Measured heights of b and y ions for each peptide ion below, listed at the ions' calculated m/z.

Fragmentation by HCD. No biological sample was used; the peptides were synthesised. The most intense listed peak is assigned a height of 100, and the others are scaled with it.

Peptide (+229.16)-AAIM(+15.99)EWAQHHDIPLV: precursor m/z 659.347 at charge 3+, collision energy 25
[118.086, 1] [y1+]
[231.170, 2] [y2+]
[328.223, 50] [y3+]
[441.307, 1] [y4+]
[485.328, 1] [b3+]
[608.317, 1] [y10++]
[632.364, 1] [b4+]
[710.853, 3] [b10++]
[761.406, 3] [b5+]
[768.367, 30] [b11++]
[824.909, 100] [b12++]
[929.977, 4] [b14++]
[1029.548, 1] [y9+]

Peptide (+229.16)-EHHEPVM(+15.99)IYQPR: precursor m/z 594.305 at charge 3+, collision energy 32
[175.119, 3] [y1+]
[272.172, 12] [y2+]
[317.169, 52] [b3++]
[359.213, 13] [b1+]
[381.690, 100] [b4++]
[400.230, 7] [y3+]
[412.210, 4] [y6++]
[430.217, 23] [b5++]
[461.744, 3] [y7++]
[479.751, 16] [b6++]
[496.272, 71] [b2+]
[510.271, 50] [y8++]
[553.269, 13] [b7++]
[563.294, 25] [y4+]
[574.792, 2] [y9++]
[609.811, 4] [b8++]
[633.331, 31] [b3+]
[643.322, 4] [y10++]
[676.378, 26] [y5+]
[711.851, 2] [y11++]
[755.372, 2] [b10++]
[762.373, 67] [b4+]
[823.413, 32] [y6+]
[922.482, 8] [y7+]
[958.494, 1] [b6+]
[1019.534, 45] [y8+]
[1148.577, 4] [y9+]

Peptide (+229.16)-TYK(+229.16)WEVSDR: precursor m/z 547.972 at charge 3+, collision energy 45
[175.119, 100] [y1+]
[290.146, 6] [y2+]
[331.218, 15] [b1+]
[377.178, 6] [y3+]
[426.273, 17] [b3++]
[476.246, 19] [y4+]
[494.281, 9] [b2+]
[519.313, 9] [b4++]
[583.834, 14] [b5++]
[605.289, 7] [y5+]
[734.398, 3] [b8++]
[791.368, 10] [y6+]

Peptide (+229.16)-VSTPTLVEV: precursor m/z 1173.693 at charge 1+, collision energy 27
[329.239, 26] [b1+]
[416.271, 18] [b2+]
[517.318, 85] [b3+]
[614.371, 8] [b4+]
[657.382, 23] [y6+]
[715.419, 22] [b5+]
[758.429, 9] [y7+]
[828.503, 62] [b6+]
[927.571, 100] [b7+]
[1056.614, 68] [b8+]

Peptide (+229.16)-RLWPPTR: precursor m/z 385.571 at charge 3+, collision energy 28
[175.119, 61] [y1+]
[193.639, 30] [b1++]
[235.640, 39] [y4++]
[250.181, 14] [b2++]
[276.167, 2] [y2+]
[343.221, 34] [b3++]
[373.219, 62] [y3+]
[391.747, 34] [b4++]
[440.274, 18] [b5++]
[470.272, 100] [y4+]
[490.798, 47] [b6++]
[656.352, 10] [y5+]
[685.435, 4] [b3+]
[769.436, 5] [y6+]

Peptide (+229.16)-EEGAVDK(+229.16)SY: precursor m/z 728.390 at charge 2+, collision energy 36
[359.213, 27] [b1+]
[488.255, 32] [b2+]
[545.277, 13] [b3+]
[594.337, 15] [b7++]
[616.314, 35] [b4+]
[626.371, 84] [y3+]
[637.853, 17] [b8++]
[715.382, 29] [b5+]
[741.398, 25] [y4+]
[830.409, 100] [b6+]
[840.466, 14] [y5+]
[911.504, 9] [y6+]
[968.525, 32] [y7+]
[1097.568, 26] [y8+]

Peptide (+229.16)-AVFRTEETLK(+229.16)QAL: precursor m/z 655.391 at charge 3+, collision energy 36
[301.207, 57] [b1+]
[352.226, 64] [b4++]
[400.276, 71] [b2+]
[401.273, 14] [y5++]
[402.750, 11] [b5++]
[467.271, 86] [b6++]
[531.793, 100] [b7++]
[547.344, 36] [b3+]
[631.364, 4] [y9++]
[709.414, 7] [y10++]
[782.948, 18] [y11++]
[817.488, 14] [b10++]
[832.483, 43] [y12++]
[902.587, 43] [y6+]
[1031.630, 29] [y7+]
[1062.578, 14] [b7+]
[1160.672, 11] [y8+]
[1261.720, 18] [y9+]

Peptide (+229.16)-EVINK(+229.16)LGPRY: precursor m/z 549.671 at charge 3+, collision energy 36
[359.213, 58] [b1+]
[435.235, 8] [y3+]
[458.281, 50] [b2+]
[492.257, 25] [y4+]
[521.837, 100] [b5++]
[538.824, 8] [y7++]
[571.365, 25] [b3+]
[578.379, 58] [b6++]
[595.366, 8] [y8++]
[605.341, 17] [y5+]
[606.889, 92] [b7++]
[644.901, 25] [y9++]
[655.416, 25] [b8++]
[685.408, 17] [b4+]
[1076.641, 8] [y7+]

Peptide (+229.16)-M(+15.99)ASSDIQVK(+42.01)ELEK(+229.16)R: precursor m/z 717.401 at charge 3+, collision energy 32
[175.119, 26] [y1+]
[266.692, 52] [y2++]
[377.206, 12] [b1+]
[387.755, 25] [y4++]
[448.243, 3] [b2+]
[452.277, 3] [y5++]
[532.377, 9] [y2+]
[535.275, 2] [b3+]
[537.329, 9] [y6++]
[586.864, 8] [y7++]
[650.893, 8] [y8++]
[661.419, 7] [y3+]
[707.435, 100] [y9++]
[737.334, 30] [b5+]
[764.948, 8] [y10++]
[774.503, 7] [y4+]
[808.464, 23] [y11++]
[850.418, 9] [b6+]
[851.980, 16] [y12++]
[887.499, 45] [y13++]
[903.546, 7] [y5+]
[978.476, 8] [b7+]
[988.542, 9] [b13++]
[1073.652, 11] [y6+]
[1077.545, 4] [b8+]
[1172.720, 9] [y7+]

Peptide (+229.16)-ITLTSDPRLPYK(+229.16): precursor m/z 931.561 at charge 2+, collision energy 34
[343.254, 13] [b1+]
[376.276, 5] [y1+]
[444.302, 8] [b2+]
[501.819, 61] [y6++]
[557.386, 6] [b3+]
[636.392, 8] [y3+]
[658.434, 5] [b4+]
[745.466, 2] [b5+]
[749.476, 5] [y4+]
[860.493, 76] [b6+]
[1002.630, 100] [y6+]
[1519.868, 1] [y11+]